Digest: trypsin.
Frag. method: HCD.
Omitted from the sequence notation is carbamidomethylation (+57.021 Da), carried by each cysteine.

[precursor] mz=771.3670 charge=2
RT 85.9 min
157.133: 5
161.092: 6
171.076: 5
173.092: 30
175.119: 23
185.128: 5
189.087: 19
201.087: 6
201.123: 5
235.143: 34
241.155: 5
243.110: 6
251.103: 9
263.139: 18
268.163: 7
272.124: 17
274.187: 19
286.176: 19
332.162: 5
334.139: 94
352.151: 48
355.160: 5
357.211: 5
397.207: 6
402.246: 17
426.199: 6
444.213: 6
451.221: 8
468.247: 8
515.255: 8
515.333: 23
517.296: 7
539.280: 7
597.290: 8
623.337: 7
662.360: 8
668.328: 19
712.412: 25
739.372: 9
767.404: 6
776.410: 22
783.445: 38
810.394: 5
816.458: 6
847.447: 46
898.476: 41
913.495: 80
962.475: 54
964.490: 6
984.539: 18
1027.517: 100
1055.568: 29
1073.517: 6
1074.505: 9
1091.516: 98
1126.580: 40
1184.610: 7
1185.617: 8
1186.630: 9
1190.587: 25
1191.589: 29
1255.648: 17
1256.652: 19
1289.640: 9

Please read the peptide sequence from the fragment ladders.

The 2+ precursor ion, m/z 771.3670, has neutral mass 1540.719 Da.

y ladder from the C-terminus, baseline water + proton = 19.018:
y1 175.119: +156.101 = R
y2 274.187: +99.068 = V
y3 402.246: +128.059 = Q
y4 515.333: +113.087 = L/I
y5 662.360: +147.027 = M(+15.99)
y6 776.410: +114.050 = N
y7 847.447: +71.037 = A
y8 962.475: +115.028 = D
y9 1091.516: +129.041 = E
y10 1190.587: +99.071 = V
Interval from the last y ion to the full peptide (MH+): 351.14 = a stretch that the mass alone does not identify

b series from the N-terminal end, starting value H+ (1.007):
b2 189.087: +188.080 = a gap consistent with G + M, or S + T
b3 352.151: +163.064 = Y
b4 451.221: +99.070 = V

Together the steps give [188.080]YVEDANM[Oxidation]LQVR, with each open stretch written as its mass. I and L are not distinguished.

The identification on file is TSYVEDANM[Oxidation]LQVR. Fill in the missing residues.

188.080: TS, 188.080 by calculation
Peptide mass: 1540.719 Da (calculated).

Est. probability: 0.99
Fragment assignments:
175.119	y1
274.187	y2
402.246	y3
515.333	y4
662.360	y5
776.410	y6
847.447	y7
962.475	y8
1091.516	y9
1190.587	y10
189.087	b2
352.151	b3
451.221	b4
712.412	y6-CH4SO
783.445	y7-CH4SO
898.476	y8-CH4SO
1027.517	y9-CH4SO
1073.517	y9-H2O
1126.580	y10-CH4SO
668.328	y11-H2O²⁺
171.076	b2-H2O
334.139	b3-H2O
161.092	a2
739.372	precursor-CH4SO²⁺
235.143	int YV-CO
251.103	int SY
263.139	int YV
1191.589	y10+i
Likely interfering peptide: TAIAEAAPVAEAEAVK (2+), giving b2 173.092, b3 286.176, b4 357.211, y5 517.296, y9 913.495, y10 984.539, y11 1055.568, y12 1184.610, y13 1255.648